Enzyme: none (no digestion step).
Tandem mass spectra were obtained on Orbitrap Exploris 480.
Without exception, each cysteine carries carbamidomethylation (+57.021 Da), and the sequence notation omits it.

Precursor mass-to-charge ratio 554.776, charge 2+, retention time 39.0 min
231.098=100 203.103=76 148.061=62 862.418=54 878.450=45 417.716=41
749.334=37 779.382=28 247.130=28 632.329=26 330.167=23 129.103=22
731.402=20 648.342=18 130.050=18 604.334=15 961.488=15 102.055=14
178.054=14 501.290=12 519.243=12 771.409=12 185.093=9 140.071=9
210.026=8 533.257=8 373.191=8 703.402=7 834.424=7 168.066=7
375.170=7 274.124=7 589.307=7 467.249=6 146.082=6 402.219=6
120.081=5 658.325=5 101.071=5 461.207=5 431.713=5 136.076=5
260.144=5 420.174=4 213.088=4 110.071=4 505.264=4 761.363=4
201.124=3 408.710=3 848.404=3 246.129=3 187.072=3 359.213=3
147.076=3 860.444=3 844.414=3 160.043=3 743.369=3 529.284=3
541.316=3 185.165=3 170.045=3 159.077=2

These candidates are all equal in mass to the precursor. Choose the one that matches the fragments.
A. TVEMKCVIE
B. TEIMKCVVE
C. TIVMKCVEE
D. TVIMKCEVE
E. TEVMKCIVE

The answer is E.

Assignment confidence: 99%
Fragment ions: y1 at 148.061 | y2 at 247.130 | y5 at 648.342 | y6 at 779.382 | y7 at 878.450 | b2 at 231.098 | b3 at 330.167 | b4 at 461.207 | b5 at 589.307 | b6 at 749.334 | b6^2 at 375.170 | b7 at 862.418 | b7^2 at 431.713 | b8 at 961.488 | y1-18 at 130.050 | y7-18 at 860.444 | b2-18 at 213.088 | b7-18 at 844.414 | a2 at 203.103 | a7 at 834.424 | internal CI-28 at 246.129 | internal MK at 260.144 | internal CI at 274.124 | internal VMK at 359.213 | internal CIV at 373.191 | internal KCI at 402.219 | internal MKC at 420.174 | internal KCIV at 501.290 | internal VMKC at 519.243 | internal MKCI at 533.257 | immonium E at 102.055